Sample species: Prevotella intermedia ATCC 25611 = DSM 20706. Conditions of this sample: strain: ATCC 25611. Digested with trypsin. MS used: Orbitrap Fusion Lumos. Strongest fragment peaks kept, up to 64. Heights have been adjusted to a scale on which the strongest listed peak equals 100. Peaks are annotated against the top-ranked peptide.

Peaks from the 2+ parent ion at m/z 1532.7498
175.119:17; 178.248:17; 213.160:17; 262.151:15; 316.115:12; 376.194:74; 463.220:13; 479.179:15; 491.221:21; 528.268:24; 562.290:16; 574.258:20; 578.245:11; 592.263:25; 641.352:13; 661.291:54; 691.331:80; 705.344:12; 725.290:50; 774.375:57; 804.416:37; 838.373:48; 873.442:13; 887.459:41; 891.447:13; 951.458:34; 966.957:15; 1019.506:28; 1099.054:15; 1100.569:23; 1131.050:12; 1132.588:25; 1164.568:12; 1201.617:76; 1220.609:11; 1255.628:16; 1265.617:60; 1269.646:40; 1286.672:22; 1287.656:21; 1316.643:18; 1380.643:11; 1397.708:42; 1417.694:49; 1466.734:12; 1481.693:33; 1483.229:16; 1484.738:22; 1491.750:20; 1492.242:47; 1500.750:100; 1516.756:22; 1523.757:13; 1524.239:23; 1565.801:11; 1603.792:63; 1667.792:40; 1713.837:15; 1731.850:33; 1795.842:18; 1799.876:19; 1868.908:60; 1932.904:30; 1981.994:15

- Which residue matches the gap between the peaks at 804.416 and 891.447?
  The gap equals 87.031 and corresponds to serine (S), which has a residue mass of 87.032.

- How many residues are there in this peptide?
  27 residues long.

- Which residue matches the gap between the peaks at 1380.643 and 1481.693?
  The spacing of 101.050 matches threonine (T), whose residue mass is 101.048.

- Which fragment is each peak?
  175.119 → y1
213.160 → b2
262.151 → y2
316.115 → int. DAE
376.194 → y3
463.220 → int. LYDA
479.179 → int. YDAE
491.221 → y4
562.290 → b5
574.258 → y5-CH4SO
661.291 → y6-CH4SO
691.331 → b6
725.290 → y6
774.375 → y7-CH4SO
804.416 → b7
838.373 → y7
873.442 → b8-H2O
887.459 → y8-CH4SO
891.447 → b8
951.458 → y8
966.957 → y17++
1019.506 → b9
1099.054 → y20-CH4SO++
1100.569 → y10-CH4SO
1131.050 → y20++
1132.588 → b10
1164.568 → y10
1201.617 → y11-CH4SO
1265.617 → y11
1269.646 → b11
1316.643 → y12-CH4SO
1380.643 → y12
1397.708 → b12
1417.694 → y13-CH4SO
1466.734 → b13-H2O
1481.693 → y13
1483.229 → y26++
1484.738 → b13
1500.750 → precursor-CH4SO++
1516.756 → y14-CH4SO
1523.757 → precursor-H2O++
1524.239 → precursor-NH3++
1565.801 → b14-H2O
1603.792 → y15-CH4SO
1667.792 → y15
1731.850 → y16-CH4SO
1795.842 → y16
1799.876 → b16
1868.908 → y17-CH4SO
1932.904 → y17
1981.994 → y18-CH4SO

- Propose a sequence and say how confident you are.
  VLYDAEISQIHQSVTDTNVILSM[+15.9949]DNSR (0.99)